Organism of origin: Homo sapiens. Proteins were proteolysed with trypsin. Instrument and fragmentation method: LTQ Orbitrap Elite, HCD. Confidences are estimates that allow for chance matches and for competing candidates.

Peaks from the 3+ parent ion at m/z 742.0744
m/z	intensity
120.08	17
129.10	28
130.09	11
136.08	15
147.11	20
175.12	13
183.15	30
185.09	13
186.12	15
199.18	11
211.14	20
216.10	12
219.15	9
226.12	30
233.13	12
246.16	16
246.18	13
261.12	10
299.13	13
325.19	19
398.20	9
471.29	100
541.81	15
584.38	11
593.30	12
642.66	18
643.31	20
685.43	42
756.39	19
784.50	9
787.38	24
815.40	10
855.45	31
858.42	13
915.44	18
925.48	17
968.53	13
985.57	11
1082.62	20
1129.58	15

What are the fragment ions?
147.11 -> y1+; 246.18 -> y2+; 471.29 -> y4+; 584.38 -> y5+; 685.43 -> y6+; 784.50 -> y7+; 985.57 -> y9+; 1082.62 -> y10+; 541.81 -> y10++; 643.31 -> b6+; 756.39 -> b7+; 855.45 -> b8+; 968.53 -> b9+; 129.10 -> y1-H2O+; 130.09 -> y1-NH3+; 183.15 -> internal LP-CO; 185.09 -> internal SP; 211.14 -> internal LP; 226.12 -> internal PQ; 299.13 -> internal PSN; 325.19 -> internal PQV; 398.20 -> internal PSNV

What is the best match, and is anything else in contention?
IKDNGDLVLSSPSNVTLPQVK, 99%

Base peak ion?
The signal at m/z 471.29 is annotated y4+: the last 4 residues (PQVK), charge 1+.

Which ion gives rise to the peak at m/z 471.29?
The annotation at m/z 471.29 is y4+, which stands for the last 4 residues (PQVK), charge 1+.

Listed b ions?
b6, b7, b8 and b9.

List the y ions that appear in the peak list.
y1, y2, y4, y5, y6, y7, y9 and y10.